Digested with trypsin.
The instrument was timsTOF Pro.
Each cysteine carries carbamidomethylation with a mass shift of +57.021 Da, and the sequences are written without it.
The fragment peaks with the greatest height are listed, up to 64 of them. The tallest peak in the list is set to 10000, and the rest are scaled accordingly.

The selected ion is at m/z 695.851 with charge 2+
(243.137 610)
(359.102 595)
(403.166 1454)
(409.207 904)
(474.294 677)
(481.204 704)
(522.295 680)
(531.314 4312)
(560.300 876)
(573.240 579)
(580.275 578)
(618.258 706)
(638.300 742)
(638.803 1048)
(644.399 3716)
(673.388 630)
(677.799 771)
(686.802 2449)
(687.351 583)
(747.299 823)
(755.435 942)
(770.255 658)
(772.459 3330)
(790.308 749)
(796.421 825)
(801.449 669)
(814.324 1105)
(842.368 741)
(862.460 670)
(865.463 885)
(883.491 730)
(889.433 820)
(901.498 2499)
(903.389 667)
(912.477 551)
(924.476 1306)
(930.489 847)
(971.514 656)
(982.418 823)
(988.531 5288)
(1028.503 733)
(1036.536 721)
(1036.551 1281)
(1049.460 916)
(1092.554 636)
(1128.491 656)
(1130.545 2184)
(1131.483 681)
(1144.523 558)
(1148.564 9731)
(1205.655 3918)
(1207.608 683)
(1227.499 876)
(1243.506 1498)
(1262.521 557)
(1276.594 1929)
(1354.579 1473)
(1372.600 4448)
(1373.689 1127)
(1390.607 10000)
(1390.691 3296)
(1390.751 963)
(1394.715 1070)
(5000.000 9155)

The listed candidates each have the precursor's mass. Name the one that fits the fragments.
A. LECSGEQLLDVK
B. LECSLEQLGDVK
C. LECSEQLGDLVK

The answer is C, LECSEQLGDLVK. Matched ions (b and y): 6 for A, 6 for B and 10 for C.

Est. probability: 99%
Assignments: 243.137 b_2; 403.166 b_3; 474.294 y_4; 531.314 y_5; 644.399 y_6; 747.299 b_6; 755.435 y_7-NH3; 772.459 y_7; 842.368 b_7-H2O; 883.491 y_8-H2O; 901.498 y_8; 971.514 y_9-NH3; 988.531 y_9; 1128.491 b_10-NH3; 1130.545 y_10-H2O; 1148.564 y_10; 1390.691 precursor